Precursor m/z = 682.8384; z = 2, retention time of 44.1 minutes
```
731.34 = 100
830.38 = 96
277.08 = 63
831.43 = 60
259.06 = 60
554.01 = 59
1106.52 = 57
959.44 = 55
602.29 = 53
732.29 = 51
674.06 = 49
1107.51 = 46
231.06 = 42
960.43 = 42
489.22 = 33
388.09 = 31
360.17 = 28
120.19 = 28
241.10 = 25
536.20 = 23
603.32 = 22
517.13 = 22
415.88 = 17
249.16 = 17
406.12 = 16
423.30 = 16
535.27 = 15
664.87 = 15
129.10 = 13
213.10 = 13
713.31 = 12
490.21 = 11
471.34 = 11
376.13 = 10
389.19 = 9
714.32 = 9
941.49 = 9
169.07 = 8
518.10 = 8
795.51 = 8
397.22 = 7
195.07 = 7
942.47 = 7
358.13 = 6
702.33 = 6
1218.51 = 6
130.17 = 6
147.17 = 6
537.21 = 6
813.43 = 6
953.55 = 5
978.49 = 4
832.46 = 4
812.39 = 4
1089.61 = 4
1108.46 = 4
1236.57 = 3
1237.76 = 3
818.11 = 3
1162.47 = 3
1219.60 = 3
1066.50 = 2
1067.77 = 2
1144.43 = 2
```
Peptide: EEFEVELERGK
Posterior probability: 0.99
PTMs: none
Elemental formula: C59H93N15O22
Matched intensity: 80%
Bond coverage: 8 of 10
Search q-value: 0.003
Observed mass: 1363.662 Da
Termini: one end was not made by the enzyme
Order not shown by the fragments: R9-G10
Fragment matches: y6+ 731.34, y7+ 830.38, y7+ 13C 831.43, b2+ 259.06, y9++ 554.01, y9+ 1106.52, y8+ 959.44, y5+ 602.29, y6+ 13C 732.29, precursor-H2O++ 674.06, y9+ 13C 1107.51, a2+ 231.06, y8+ 13C 960.43, y4+ 489.22, b3-H2O+ 388.09, y3+ 360.17, imm(F) 120.19, b2-H2O+ 241.10, y5+ 13C 603.32, b4-H2O+ 517.13, y7++ 415.88, b3+ 406.12, b4+ 535.27, y1-H2O+ 129.10, y6-H2O+ 713.31, y4+ 13C 490.21, y8-H2O++ or y4-H2O+ 471.34, b3-H2O+ 13C 389.19, y8-H2O+ 941.49, y1+ 147.17, y7-NH3+ 813.43, y7-H2O+ 812.39, y9-NH3+ 1089.61, b9-NH3+ 1144.43

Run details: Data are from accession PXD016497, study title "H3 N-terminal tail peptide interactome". The sample material stems from Xenopus laevis. Sample conditions: material: egg extract; extract: biotinylated H3.3 N-terminal tail peptide pull-down, streptavidin beads. Protease used: trypsin. Acquisition details: instrument Orbitrap Fusion, fragmentation HCD. Fragment tolerance: 0.5 m/z.